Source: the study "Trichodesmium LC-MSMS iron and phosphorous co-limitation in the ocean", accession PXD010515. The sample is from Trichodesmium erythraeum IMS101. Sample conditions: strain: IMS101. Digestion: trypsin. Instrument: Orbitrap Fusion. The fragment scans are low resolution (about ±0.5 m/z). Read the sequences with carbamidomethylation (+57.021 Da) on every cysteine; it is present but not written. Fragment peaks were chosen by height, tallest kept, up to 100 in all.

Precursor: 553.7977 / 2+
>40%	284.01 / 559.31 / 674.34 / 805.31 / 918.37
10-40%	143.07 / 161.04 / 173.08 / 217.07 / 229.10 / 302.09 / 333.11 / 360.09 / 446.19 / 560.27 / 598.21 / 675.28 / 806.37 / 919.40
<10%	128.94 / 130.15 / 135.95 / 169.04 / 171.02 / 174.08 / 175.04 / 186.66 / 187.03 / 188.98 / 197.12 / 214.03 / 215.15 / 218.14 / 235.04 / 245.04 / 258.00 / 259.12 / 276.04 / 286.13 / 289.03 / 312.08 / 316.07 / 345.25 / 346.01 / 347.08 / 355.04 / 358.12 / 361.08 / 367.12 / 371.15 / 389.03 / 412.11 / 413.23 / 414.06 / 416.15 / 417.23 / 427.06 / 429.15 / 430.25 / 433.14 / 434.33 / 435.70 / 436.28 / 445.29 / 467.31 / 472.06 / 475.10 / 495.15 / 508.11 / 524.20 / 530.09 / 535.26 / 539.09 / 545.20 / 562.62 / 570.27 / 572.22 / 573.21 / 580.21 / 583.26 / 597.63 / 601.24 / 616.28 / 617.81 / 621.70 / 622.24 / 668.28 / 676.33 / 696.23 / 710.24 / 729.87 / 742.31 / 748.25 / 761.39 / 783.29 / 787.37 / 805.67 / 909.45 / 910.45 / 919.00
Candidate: STLMDIITGR
ID confidence: confident, 99%
Modified residues: none; Elemental formula: C46H83N13O16S; Calculated mass: 1105.5801 Da; Precursor error: +0.6 ppm; Share of listed intensity explained: 49%; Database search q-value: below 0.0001; Protein: ABC transporter related (Tery_0299, Q119P6); Neutral mass: 1105.581 Da
Matched peaks: 805.31 y7; 674.34 y6; 559.31 y5; 284.01 b3-H2O; 918.37 y8; 446.19 y4; 675.28 y6 isotope; 333.11 y3; 161.04 a2; 302.09 b3; 560.27 y5 isotope; 316.07 y3-NH3; 175.04 y1; 429.15 y4-NH3; 188.98 b2; 214.03 y2-H2O; 171.02 b2-H2O; 787.37 y7-H2O; 433.14 b4